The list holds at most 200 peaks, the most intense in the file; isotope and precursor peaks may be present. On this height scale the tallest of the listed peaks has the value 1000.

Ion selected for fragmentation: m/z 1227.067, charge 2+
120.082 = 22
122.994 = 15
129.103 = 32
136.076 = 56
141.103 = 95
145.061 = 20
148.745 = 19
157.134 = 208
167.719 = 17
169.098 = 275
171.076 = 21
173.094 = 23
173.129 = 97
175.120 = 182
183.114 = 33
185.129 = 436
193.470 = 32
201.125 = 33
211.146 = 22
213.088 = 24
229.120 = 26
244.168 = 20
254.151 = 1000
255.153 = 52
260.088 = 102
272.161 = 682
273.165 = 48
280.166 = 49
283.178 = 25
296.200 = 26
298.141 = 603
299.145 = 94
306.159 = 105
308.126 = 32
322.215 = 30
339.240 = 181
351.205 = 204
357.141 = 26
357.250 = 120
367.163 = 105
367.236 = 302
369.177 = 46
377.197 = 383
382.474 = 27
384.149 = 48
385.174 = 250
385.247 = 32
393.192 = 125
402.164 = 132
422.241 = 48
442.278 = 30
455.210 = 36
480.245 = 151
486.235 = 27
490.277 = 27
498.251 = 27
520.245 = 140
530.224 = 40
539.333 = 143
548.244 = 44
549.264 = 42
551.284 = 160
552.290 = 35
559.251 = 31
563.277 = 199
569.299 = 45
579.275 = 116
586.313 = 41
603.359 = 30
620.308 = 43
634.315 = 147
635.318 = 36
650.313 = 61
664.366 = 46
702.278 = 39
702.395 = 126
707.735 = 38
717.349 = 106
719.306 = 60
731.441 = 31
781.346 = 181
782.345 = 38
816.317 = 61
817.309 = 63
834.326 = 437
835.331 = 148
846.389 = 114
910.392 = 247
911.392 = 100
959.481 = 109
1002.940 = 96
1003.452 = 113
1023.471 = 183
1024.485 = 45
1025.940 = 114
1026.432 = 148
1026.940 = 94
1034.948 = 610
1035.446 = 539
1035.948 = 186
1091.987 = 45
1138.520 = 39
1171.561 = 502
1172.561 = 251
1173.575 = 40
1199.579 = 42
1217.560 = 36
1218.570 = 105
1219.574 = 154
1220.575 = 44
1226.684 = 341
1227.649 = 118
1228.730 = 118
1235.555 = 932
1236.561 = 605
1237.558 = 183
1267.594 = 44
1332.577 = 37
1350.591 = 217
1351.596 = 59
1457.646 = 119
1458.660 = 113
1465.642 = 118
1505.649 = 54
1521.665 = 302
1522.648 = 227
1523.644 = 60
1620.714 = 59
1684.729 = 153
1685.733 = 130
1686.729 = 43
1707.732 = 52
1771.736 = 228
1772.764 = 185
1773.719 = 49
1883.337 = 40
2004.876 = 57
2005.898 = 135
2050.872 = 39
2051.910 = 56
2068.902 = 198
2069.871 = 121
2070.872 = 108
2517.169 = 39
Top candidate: ALSLPAESYGNDPDIEM[Oxidation]AWAMR (confidence 99%)
Chemical formula: C106H161N27O36S2; Theoretical neutral mass: 2452.1039 Da; Taxon: Homo sapiens; Neutral mass: 2452.119 Da
Peak labels: 136.076 is imm(Y), 141.103 is internal-PA-CO, 157.134 is a2, 169.098 is internal-PA, 173.129 is internal-LS-CO, 175.120 is y1, 183.114 is internal-LS-H2O, 185.129 is b2, 201.125 is internal-LS, 211.146 is internal-LP, 213.088 is internal-DP, 229.120 is internal-DI, 244.168 is a3, 254.151 is b3-H2O, 255.153 is b3-H2O isotope, 272.161 is b3, 273.165 is b3 isotope, 298.141 is internal-PAE, 299.145 is internal-PAE isotope, 306.159 is y2, 308.126 is internal-SYG, 357.250 is a4, 367.236 is b4-H2O, 377.197 is y3, 385.174 is internal-PAES, 385.247 is b4, 563.277 is y4, 634.315 is y5, 635.318 is y5 isotope, 664.366 is b7-H2O, 717.349 is y6-CH4SO, 781.346 is y6, 782.345 is y6 isotope, 910.392 is y7, 911.392 is y7 isotope, 959.481 is y8-CH4SO, 1002.940 is y18-CH4SO++, 1023.471 is y8, 1025.940 is y18-H2O++, 1026.432 is y18-H2O++ isotope, 1026.940 is y18-H2O++ 2nd isotope, 1034.948 is y18++, 1035.446 is y18++ isotope, 1035.948 is y18++ 2nd isotope, 1138.520 is y9, 1171.561 is y10-CH4SO, 1172.561 is y10-CH4SO isotope, 1217.560 is y10-H2O, 1218.570 is b12, 1219.574 is b12 isotope, 1220.575 is b12 2nd isotope, 1235.555 is y10, 1236.561 is y10 isotope, 1237.558 is y10 2nd isotope, 1332.577 is y11-H2O, 1350.591 is y11, 1351.596 is y11 isotope, 1457.646 is y13-CH4SO, 1458.660 is y13-CH4SO isotope, 1521.665 is y13, 1620.714 is y14-CH4SO, 1684.729 is y14, 1685.733 is y14 isotope, 1686.729 is y14 2nd isotope, 1771.736 is y15, 2004.876 is y18-CH4SO, 2050.872 is y18-H2O, 2068.902 is y18

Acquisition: The sample is from Homo sapiens. The method of fragmentation was HCD.